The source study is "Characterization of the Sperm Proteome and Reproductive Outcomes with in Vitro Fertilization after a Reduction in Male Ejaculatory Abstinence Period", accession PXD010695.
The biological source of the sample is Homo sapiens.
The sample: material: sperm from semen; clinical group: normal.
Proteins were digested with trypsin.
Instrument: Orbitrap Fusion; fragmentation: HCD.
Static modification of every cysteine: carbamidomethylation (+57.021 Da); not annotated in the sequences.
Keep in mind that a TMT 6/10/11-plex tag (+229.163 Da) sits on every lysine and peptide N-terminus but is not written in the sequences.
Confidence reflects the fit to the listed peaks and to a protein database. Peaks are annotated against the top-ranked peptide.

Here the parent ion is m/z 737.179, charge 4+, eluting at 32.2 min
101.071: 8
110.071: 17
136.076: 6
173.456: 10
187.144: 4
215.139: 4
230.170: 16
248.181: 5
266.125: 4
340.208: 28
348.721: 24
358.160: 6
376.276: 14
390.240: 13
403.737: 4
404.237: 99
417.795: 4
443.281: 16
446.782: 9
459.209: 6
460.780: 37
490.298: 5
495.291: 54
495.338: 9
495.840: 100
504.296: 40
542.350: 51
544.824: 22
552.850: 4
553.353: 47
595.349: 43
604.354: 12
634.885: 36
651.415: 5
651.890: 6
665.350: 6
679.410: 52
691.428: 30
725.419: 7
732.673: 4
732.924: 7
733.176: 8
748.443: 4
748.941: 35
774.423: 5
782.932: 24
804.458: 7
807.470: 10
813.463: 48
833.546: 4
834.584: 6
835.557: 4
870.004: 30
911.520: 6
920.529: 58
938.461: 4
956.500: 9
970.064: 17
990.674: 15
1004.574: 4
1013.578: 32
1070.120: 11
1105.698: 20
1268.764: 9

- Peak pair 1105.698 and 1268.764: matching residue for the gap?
  The spacing comes out at 163.066. That corresponds to tyrosine (Y), residue mass 163.063.

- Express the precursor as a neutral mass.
  2944.687 Da, which is the difference m/z − 1.00728 multiplied by 4.

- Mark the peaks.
  y5^2 = 495.840, b5^2 = 404.237, y12^2 = 920.529, b7-18^2 = 495.291, b4 = 679.410, b3 = 542.350, y10^2 = 813.463, y6^2 = 553.353, b9-18^2 = 595.349, b7^2 = 504.296, b6^2 = 460.780, y7^2 = 634.885, y9^2 = 748.941, y14^2 = 1013.578, y11^2 = 870.004, y8^2 = 691.428, b4^2 = 340.208, b12^2 = 782.932, b8-18^2 = 544.824, y6 = 1105.698, imm H = 110.071, y13^2 = 970.064, tag ion = 230.170, b2 = 443.281, y5 = 990.674, y1 = 376.276, b9^2 = 604.354, y15^2 = 1070.120, b5 = 807.470, y7 = 1268.764, precursor-17^4 iso1 = 733.176, imm Q = 101.071, y10-18^2 = 804.458, b11^2 = 725.419, precursor-17^4 = 732.924, y3 = 834.584, b10-18^2 = 651.890, y12-18^2 = 911.520, TLED internal = 459.209, LED internal = 358.160, imm Y = 136.076, a4 = 651.415, b12-17^2 = 774.423, y3^2 = 417.795, TL internal = 215.139, TL-28 internal = 187.144, HQ internal = 266.125, y14-18^2 = 1004.574, precursor-18^4 = 732.673

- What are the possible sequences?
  {"NVVHQLSVTLEDLYN[Deamidated]GVTKK": "99%"}

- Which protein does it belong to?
  DnaJ homolog subfamily A member 4 (DNAJA4, Q8WW22), residues 107 to 126.

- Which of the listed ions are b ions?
  b2, b3, b4, b5, b6, b7, b9, b11 and b12.